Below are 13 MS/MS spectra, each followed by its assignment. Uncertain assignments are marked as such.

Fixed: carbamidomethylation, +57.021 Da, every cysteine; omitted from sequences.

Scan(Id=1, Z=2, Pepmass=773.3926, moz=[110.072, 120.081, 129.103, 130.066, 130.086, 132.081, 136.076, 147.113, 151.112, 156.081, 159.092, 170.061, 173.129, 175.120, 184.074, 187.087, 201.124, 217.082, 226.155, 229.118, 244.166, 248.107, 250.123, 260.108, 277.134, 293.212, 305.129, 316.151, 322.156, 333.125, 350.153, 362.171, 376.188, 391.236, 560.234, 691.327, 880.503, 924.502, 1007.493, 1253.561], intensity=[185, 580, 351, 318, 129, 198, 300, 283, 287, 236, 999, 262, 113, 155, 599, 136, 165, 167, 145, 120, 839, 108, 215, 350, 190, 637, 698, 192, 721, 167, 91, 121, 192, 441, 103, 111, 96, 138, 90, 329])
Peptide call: WYSEVFDLIFPK as its M+2 isotope (65%)
Matched peaks: 120.081: immonium F, 129.103: y(1)-H2O, 130.086: y(1)-NH3, 136.076: immonium Y, 147.113: y(1), 159.092: immonium W, 226.155: y(2)-H2O, 244.166: y(2), 316.151: int. SEV, 322.156: a(2), 350.153: b(2), 362.171: int. VFD, 376.188: int. EVF, 391.236: y(3)

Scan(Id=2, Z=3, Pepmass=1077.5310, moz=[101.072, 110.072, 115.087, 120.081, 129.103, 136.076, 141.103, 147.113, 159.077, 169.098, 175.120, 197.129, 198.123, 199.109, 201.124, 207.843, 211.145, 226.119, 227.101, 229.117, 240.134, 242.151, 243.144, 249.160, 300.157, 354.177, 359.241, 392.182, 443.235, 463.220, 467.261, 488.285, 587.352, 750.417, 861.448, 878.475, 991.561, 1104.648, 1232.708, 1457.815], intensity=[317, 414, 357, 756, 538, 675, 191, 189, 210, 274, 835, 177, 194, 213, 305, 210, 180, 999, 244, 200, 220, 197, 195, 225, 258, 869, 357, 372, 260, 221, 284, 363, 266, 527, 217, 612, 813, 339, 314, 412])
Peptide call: LYDALEGVQSELGTS[+79.9663]QPQQIIQYVEALR as its M+2 isotope (35%); or LYDALEGVQS[+79.9663]ELGTSQPQQIIQYVEALR as its M+2 isotope (35%); or LYDALEGVQSELGT[+79.9663]SQPQQIIQYVEALR as its M+2 isotope (15%)
Matched peaks for the leading candidate: 101.072: immonium Q, 136.076: immonium Y, 159.077: int. GT, 175.120: y(1), 198.123: int. QP-CO, 201.124: int. VE-CO, 226.119: int. QP, 229.117: int. VE, 242.151: int. QI, 249.160: a(2), 300.157: int. DAL, 354.177: int. QPQ, 359.241: y(3), 392.182: b(3), 463.220: b(4), 467.261: int. PQQI, 488.285: y(4), 587.352: y(5), 750.417: y(6), 878.475: y(7), 991.561: y(8), 1104.648: y(9), 1232.708: y(10), 1457.815: y(12)

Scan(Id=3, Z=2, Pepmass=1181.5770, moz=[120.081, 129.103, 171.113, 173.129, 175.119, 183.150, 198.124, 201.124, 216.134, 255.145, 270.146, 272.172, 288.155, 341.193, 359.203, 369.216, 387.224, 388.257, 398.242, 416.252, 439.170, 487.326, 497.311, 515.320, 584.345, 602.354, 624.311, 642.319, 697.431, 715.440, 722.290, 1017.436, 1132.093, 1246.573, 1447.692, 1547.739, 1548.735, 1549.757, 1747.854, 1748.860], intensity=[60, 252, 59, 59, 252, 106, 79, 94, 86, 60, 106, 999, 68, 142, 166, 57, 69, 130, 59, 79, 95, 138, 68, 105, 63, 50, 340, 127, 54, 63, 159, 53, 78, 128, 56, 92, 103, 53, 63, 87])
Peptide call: KSSIVSITTVTQTYEPADS[+79.9663]PR as its M+2 isotope (99%)
Residues whose order the peaks leave open: K1-S2, S3-I4, T8-E15, P16-D18
Matched peaks: 173.129: int. SI-CO, 175.119: y(1), 198.124: b(2)-H2O, 201.124: int. SI, 216.134: b(2), 255.145: y(2)-NH3, 270.146: int. SSI-H2O, 272.172: y(2), 288.155: int. SSI, 341.193: y(3)-H3PO4, 387.224: int. SSIV, 388.257: a(4), 398.242: b(4)-H2O, 416.252: b(4), 439.170: y(3), 487.326: a(5), 497.311: b(5)-H2O, 515.320: b(5), 584.345: b(6)-H2O, 602.354: b(6), 624.311: y(6)-H3PO4, 697.431: b(7)-H2O, 715.440: b(7), 722.290: y(6), 1246.573: y(11)-H3PO4, 1547.739: y(14)-H3PO4, 1548.735: y(14)-H3PO4+i, 1747.854: y(16)-H3PO4, 1748.860: y(16)-H3PO4+i

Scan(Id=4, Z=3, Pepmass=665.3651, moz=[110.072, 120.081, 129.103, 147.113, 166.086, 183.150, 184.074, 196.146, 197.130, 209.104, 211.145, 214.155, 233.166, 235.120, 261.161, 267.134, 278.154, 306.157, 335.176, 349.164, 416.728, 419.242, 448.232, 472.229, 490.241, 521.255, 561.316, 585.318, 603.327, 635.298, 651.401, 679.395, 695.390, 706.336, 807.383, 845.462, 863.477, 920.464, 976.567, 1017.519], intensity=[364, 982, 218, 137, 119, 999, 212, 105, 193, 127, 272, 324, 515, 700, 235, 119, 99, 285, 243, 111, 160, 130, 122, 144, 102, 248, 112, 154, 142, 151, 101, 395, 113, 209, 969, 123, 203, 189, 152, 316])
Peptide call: FILPHAPSIPITANWGMK as its M+1 isotope (99%)
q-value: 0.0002; Residues whose order the peaks leave open: F1-I2, L3-A6, P7-S8
Matched peaks: 110.072: immonium H, 120.081: immonium F, 129.103: y(1)-H2O, 147.113: y(1), 183.150: int. LP-CO, 209.104: int. HA, 211.145: int. LP, 233.166: a(2), 235.120: int. PH, 261.161: b(2), 278.154: y(2), 306.157: int. PHA, 335.176: y(3), 419.242: int. LPHA, 490.241: int. PHAPS, 521.255: y(4), 603.327: int. PHAPSI, 635.298: y(5), 651.401: a(6), 679.395: b(6), 706.336: y(6), 807.383: y(7), 845.462: b(8)-H2O, 863.477: b(8), 920.464: y(8), 976.567: b(9), 1017.519: y(9)

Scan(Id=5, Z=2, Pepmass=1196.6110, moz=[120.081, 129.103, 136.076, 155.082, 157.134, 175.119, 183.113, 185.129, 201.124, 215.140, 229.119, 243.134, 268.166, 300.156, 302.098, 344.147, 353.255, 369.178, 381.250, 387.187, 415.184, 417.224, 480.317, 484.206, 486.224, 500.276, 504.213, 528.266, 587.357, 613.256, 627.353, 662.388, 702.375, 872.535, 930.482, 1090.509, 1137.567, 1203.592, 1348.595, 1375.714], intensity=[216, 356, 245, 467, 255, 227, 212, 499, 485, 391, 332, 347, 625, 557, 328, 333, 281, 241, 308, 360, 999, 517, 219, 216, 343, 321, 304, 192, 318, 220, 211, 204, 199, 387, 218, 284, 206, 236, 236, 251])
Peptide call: LADDIASELSPYNEPIMTALVK as its M+2 isotope (90%)
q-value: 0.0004; Residues whose order the peaks leave open: L1-A2, A6-S10, P11-E14, P15-I16, M17-K22
Matched peaks: 129.103: y(1)-H2O, 136.076: immonium Y, 157.134: a(2), 185.129: b(2), 300.156: b(3), 302.098: int. ADD, 344.147: int. DDI, 387.187: a(4), 415.184: b(4), 500.276: a(5), 504.213: int. PYNE, 528.266: b(5), 627.353: int. PIMTAL, 662.388: y(6), 872.535: y(8), 1375.714: y(12)

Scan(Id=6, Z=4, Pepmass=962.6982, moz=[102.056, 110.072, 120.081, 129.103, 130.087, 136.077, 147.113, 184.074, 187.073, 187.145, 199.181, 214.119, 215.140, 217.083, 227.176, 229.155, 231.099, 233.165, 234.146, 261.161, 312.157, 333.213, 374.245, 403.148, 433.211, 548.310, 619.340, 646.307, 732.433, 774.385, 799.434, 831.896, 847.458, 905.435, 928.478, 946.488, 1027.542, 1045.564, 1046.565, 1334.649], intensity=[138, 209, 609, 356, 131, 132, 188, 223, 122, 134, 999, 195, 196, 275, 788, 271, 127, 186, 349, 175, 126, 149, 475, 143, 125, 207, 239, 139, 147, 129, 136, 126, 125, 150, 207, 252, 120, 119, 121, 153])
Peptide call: IIFLGDGTEVLTDADDTEMFDNVDEDKDLASQVSK as its M+2 isotope (90%)
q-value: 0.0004; Residues whose order the peaks leave open: L4-E9, L11-M19, N22-V23, D24-K27, S31-Q32
Matched peaks: 102.056: immonium E, 120.081: immonium F, 129.103: y(1)-H2O, 130.087: y(1)-NH3, 147.113: y(1), 187.073: int. DA, 187.145: int. LT-CO, 199.181: a(2), 214.119: int. NV, 215.140: int. LT, 217.083: int. TD, 227.176: b(2), 231.099: int. TE, 233.165: int. IF-CO, 234.146: y(2), 261.161: int. IF, 333.213: y(3), 374.245: b(3), 403.148: int. DGTE, 433.211: int. FLGD, 548.310: y(5), 619.340: y(6), 732.433: y(7), 774.385: y(14)(2+), 799.434: b(8)-H2O, 831.896: y(15)(2+), 847.458: y(8), 905.435: y(16)(2+), 928.478: b(9)-H2O, 946.488: b(9), 1027.542: b(10)-H2O, 1045.564: b(10), 1046.565: b(10)+i, 1334.649: y(12)

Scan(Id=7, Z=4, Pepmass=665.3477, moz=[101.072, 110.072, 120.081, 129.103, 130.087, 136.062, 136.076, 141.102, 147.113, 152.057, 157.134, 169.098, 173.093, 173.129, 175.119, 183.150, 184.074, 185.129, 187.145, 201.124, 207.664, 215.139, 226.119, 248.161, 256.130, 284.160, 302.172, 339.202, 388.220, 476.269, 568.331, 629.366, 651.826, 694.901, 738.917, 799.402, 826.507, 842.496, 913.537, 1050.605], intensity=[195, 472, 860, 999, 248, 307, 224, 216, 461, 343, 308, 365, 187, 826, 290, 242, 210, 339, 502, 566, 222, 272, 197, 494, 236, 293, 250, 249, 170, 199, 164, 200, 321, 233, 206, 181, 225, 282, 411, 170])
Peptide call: RIQS[+79.9663]TSSGATLSPAVAHAGPVIDITK as its M+1 isotope (25%); or RIQSTS[+79.9663]SGATLSPAVAHAGPVIDITK as its M+1 isotope (20%); or RIQSTSS[+79.9663]GATLSPAVAHAGPVIDITK as its M+1 isotope (20%); or RIQST[+79.9663]SSGATLSPAVAHAGPVIDITK as its M+1 isotope (15%)
Matched peaks for the leading candidate: 101.072: immonium Q, 110.072: immonium H, 129.103: y(1)-H2O, 130.087: y(1)-NH3, 147.113: y(1), 226.119: int. AGP, 248.161: y(2), 256.130: int. SPA, 284.160: int. TLS-H2O, 302.172: int. TLS, 339.202: int. PAVA, 476.269: y(4), 694.901: y(14)(2+), 799.402: b(8)-H3PO4, 842.496: y(8), 913.537: y(9), 1050.605: y(10)

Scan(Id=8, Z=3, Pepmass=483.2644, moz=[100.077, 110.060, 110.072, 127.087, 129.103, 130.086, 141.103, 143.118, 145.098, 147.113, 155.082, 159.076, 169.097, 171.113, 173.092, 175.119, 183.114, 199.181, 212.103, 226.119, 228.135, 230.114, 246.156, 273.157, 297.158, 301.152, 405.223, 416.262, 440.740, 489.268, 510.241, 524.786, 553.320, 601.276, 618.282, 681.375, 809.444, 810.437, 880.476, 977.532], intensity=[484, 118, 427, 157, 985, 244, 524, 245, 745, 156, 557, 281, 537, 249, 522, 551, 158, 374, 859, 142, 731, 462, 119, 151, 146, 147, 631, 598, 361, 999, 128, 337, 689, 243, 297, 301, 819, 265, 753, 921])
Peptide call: ATGAVAPAGAQHGIAR (99%)
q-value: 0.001; Specificity: one end was not made by the enzyme; Residues whose order the peaks leave open: A1-T2, G9-A10, G13-I14
Matched peaks: 110.072: immonium H, 141.103: int. AP-CO, 143.118: int. AV-CO, 145.098: a(2), 155.082: b(2)-H2O, 159.076: int. TG, 169.097: int. AP, 171.113: int. AV, 173.092: b(2), 175.119: y(1), 212.103: b(3)-H2O, 226.119: int. PAG, 228.135: int. GAV, 230.114: b(3), 246.156: y(2), 273.157: a(4), 297.158: int. APAG, 301.152: b(4), 405.223: y(8)(2+), 416.262: y(4), 440.740: y(9)(2+), 489.268: y(10)(2+), 524.786: y(11)(2+), 553.320: y(5), 681.375: y(6), 809.444: y(8), 880.476: y(9), 977.532: y(10)

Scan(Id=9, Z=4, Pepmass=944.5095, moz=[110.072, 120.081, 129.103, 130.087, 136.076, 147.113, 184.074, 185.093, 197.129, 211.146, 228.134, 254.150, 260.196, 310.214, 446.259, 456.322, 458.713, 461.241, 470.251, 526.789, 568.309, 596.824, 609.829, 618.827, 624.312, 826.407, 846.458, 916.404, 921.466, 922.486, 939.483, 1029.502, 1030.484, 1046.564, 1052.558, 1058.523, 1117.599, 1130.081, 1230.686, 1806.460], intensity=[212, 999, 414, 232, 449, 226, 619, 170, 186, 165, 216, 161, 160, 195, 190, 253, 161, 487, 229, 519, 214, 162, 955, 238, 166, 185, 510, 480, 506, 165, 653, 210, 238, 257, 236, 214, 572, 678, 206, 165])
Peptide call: TATAHAATTLLTTLFPPYSQTNQLIASLSAELDALK as its M+2 isotope (85%)
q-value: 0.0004; Residues whose order the peaks leave open: T1-A7, T12-F15, P16-L24, S27-L28, S29-L32, D33-A34
Matched peaks: 110.072: immonium H, 120.081: immonium F, 129.103: y(1)-H2O, 130.087: y(1)-NH3, 136.076: immonium Y, 147.113: y(1), 260.196: y(2), 446.259: y(4), 461.241: b(10)-H2O(2+), 470.251: b(10)(2+), 526.789: b(11)(2+), 568.309: b(12)-H2O(2+), 618.827: b(13)-H2O(2+), 624.312: b(7), 826.407: b(9), 846.458: y(8), 921.466: b(10)-H2O, 939.483: b(10), 1046.564: y(10), 1052.558: b(11), 1117.599: y(11), 1130.081: y(21)(2+), 1230.686: y(12)

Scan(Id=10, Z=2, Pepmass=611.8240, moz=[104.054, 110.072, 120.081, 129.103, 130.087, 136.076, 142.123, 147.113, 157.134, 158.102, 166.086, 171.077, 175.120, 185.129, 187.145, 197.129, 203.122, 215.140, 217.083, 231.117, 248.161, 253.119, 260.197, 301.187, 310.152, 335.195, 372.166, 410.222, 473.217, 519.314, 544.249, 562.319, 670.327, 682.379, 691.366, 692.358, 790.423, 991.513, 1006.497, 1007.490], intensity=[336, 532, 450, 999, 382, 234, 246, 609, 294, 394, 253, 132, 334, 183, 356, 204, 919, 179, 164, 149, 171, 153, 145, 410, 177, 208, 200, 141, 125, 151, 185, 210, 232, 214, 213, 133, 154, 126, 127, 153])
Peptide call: LTSEVEGSASLK as its M+2 isotope (99%)
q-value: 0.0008; Residues whose order the peaks leave open: L1-T2, S3-E4, G7-S10
Matched peaks: 129.103: y(1)-H2O, 130.087: y(1)-NH3, 147.113: y(1), 187.145: a(2), 197.129: b(2)-H2O, 215.140: b(2), 260.197: y(2), 562.319: y(6), 691.366: y(7), 790.423: y(8), 1006.497: y(10)

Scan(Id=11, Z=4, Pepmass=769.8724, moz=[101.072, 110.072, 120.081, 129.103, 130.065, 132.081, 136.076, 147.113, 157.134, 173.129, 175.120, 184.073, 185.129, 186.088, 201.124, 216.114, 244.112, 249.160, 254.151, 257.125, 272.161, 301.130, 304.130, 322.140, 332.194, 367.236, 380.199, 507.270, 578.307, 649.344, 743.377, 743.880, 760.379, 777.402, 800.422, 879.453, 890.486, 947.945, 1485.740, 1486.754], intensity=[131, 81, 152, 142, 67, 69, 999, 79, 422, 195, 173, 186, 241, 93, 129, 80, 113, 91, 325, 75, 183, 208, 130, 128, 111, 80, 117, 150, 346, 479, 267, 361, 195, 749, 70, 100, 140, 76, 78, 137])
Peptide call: GWGLFGNKEDKYQNAADQYIQAANAFR as its M+1 isotope (85%)
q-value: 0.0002; Residues whose order the peaks leave open: G1-W2, L4-D17, Q18-Y19, N24-F26
Matched peaks: 101.072: immonium Q, 120.081: immonium F, 136.076: immonium Y, 175.120: y(1), 186.088: int. NA, 216.114: a(2), 244.112: b(2), 257.125: int. NAA, 301.130: b(3), 507.270: y(4), 578.307: y(5), 649.344: y(6), 760.379: y(7)-NH3, 777.402: y(7), 890.486: y(8), 947.945: b(17)(2+)

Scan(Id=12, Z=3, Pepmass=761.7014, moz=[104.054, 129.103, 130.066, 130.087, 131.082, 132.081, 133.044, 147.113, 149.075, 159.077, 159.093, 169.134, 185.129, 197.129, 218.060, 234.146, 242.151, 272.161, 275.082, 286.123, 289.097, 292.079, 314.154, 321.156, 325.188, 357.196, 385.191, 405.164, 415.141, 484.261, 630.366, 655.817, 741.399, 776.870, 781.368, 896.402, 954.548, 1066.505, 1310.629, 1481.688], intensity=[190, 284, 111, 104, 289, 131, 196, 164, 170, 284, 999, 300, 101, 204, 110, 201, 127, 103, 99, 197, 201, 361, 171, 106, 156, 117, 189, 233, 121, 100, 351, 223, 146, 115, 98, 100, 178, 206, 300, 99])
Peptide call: SALGCGALAGNPFGIDREMMSK as its M+1 isotope (90%)
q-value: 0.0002; Residues whose order the peaks leave open: S1-A2, G4-L8, G10-N11, P12-F13, G14-I15, R17-M20
Matched peaks: 104.054: immonium M, 129.103: y(1)-H2O, 130.087: y(1)-NH3, 131.082: a(2), 133.044: immonium C(cam), 147.113: y(1), 159.077: b(2), 234.146: y(2), 242.151: int. ALG, 272.161: b(3), 275.082: int. GCG, 289.097: int. CGA, 655.817: y(11)(2+), 776.870: y(14)(2+), 781.368: y(6), 896.402: y(7), 1066.505: y(9), 1310.629: y(11), 1481.688: y(13)

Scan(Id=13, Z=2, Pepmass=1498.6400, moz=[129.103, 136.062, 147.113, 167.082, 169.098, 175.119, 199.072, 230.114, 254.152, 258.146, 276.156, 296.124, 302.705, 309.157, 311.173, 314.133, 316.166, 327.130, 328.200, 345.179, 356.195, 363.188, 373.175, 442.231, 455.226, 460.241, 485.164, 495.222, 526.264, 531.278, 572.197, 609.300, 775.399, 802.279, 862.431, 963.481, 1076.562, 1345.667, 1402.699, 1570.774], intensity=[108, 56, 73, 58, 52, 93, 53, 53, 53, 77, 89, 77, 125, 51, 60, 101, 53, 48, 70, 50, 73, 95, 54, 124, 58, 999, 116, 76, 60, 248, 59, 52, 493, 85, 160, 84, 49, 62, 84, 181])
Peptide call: EGSNDSET[+79.9663]PTQQAPAGPGDITSPFAPSEK as its M+1 isotope (45%); or EGSNDS[+79.9663]ETPTQQAPAGPGDITSPFAPSEK as its M+1 isotope (15%); or EGS[+79.9663]NDSETPTQQAPAGPGDITSPFAPSEK as its M+1 isotope (10%); or EGSNDSETPT[+79.9663]QQAPAGPGDITSPFAPSEK as its M+1 isotope (10%)
Matched peaks for the leading candidate: 129.103: y(1)-H2O, 147.113: y(1), 169.098: int. AP, 230.114: int. TQ, 258.146: y(2)-H2O, 276.156: y(2), 296.124: int. PSE-H2O, 314.133: int. PSE, 316.166: int. PFA, 327.130: int. GPGD, 345.179: y(3)-H2O, 363.188: y(3), 442.231: y(4)-H2O, 455.226: int. PTQQ, 460.241: y(4), 485.164: b(5)-H2O, 495.222: int. PAGPGD, 526.264: int. PTQQA, 531.278: y(5), 572.197: b(6)-H2O, 775.399: y(7), 802.279: b(8)-H3PO4, 862.431: y(8), 963.481: y(9), 1076.562: y(10), 1345.667: y(13), 1402.699: y(14), 1570.774: y(16)

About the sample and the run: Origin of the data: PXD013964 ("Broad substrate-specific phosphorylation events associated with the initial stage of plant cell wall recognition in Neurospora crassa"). The sample derives from Neurospora crassa. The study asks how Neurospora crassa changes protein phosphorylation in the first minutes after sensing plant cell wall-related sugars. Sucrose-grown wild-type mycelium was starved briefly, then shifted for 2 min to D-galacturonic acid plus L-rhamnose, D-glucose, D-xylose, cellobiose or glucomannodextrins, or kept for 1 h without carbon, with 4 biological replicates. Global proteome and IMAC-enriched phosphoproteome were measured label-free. Proteolytic enzyme: trypsin. Instrument used: Q Exactive.